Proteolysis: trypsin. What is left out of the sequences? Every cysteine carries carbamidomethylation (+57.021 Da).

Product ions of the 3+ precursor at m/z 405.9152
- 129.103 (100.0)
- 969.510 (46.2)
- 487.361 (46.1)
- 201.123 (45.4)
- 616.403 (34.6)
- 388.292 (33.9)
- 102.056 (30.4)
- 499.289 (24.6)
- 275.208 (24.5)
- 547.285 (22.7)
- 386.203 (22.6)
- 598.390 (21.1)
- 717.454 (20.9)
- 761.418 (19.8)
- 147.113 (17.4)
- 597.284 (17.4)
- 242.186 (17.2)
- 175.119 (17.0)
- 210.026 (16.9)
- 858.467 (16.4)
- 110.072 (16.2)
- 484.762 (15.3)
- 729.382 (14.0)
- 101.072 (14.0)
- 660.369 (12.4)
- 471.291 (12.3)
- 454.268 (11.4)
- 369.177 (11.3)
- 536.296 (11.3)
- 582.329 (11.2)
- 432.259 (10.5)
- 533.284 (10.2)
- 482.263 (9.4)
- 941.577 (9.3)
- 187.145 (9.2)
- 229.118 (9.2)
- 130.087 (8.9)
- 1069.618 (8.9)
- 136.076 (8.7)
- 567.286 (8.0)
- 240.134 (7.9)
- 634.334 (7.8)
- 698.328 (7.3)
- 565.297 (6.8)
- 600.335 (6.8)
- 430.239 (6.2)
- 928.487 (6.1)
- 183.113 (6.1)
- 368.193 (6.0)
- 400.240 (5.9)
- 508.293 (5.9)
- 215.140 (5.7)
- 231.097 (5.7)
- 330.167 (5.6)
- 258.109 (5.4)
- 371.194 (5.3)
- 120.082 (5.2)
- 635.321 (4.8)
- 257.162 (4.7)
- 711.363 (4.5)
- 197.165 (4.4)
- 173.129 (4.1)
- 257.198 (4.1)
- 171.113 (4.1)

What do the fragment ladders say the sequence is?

For the precursor at m/z 405.9152 in charge state 3+, the neutral mass is 1214.724 Da.

y ladder, read from the C-terminal end, beginning with water plus a proton (19.018):
y1 147.113: +128.095 = K
y2 275.208: +128.095 = K
y3 388.292: +113.084 = L/I
y4 487.361: +99.069 = V
y5 616.403: +129.042 = E
y6 717.454: +101.051 = T
What remains between the final y ion and the whole peptide (MH+)? 498.28 = a gap, not read here

Stepping through the b ions from the N-terminus, beginning from a proton (1.007):
b2 257.162: +256.155 = a gap, perhaps K + Q
b3 386.203: +129.041 = E
b4 499.289: +113.086 = L/I
b5 600.335: +101.046 = T
b6 729.382: +129.047 = E
b? 1069.618: +340.236 = a gap, not read here
Step from the final b ion to the whole peptide (MH+ - H2O): 128.10 = K

Sequence with mass gaps: [gap 256.155]ELTEVLKK. L stands for leucine or isoleucine, which have the same mass.

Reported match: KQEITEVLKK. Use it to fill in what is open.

The gap of 256.155 is KQ, calculated 256.154.
Its calculated mass is 1214.723 Da, and the precursor gives 1214.724.

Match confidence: 0.99
Fragment annotation:
- immonium Q, 101.07
- immonium E, 102.06
- y1-H2O+, 129.10
- y1-NH3+, 130.09
- y1+, 147.11
- b2-NH3+, 240.13
- b2+, 257.16
- y2-H2O+, 257.20
- y2+, 275.21
- int. TEV, 330.17
- b3-H2O+, 368.19
- b3-NH3+, 369.18
- int. QEI, 371.19
- b3+, 386.20
- y3+, 388.29
- precursor-NH3+++, 400.24
- y8-H2O++, 471.29
- b4-NH3+, 482.26
- y4+, 487.36
- b4+, 499.29
- b5-H2O+, 582.33
- y5-H2O+, 598.39
- b5+, 600.34
- y5+, 616.40
- b6-H2O+, 711.36
- y6+, 717.45
- b6+, 729.38
- y8-H2O+, 941.58
- b9+, 1069.62
Likely co-fragmented peptide: DLQPTIDKER, 3+, precursor 405.55. Ions: y1+ 175.12, b2+ 229.12, y3+ 432.26, y4+ 547.29, y5+ 660.37, y6+ 761.42, y7+ 858.47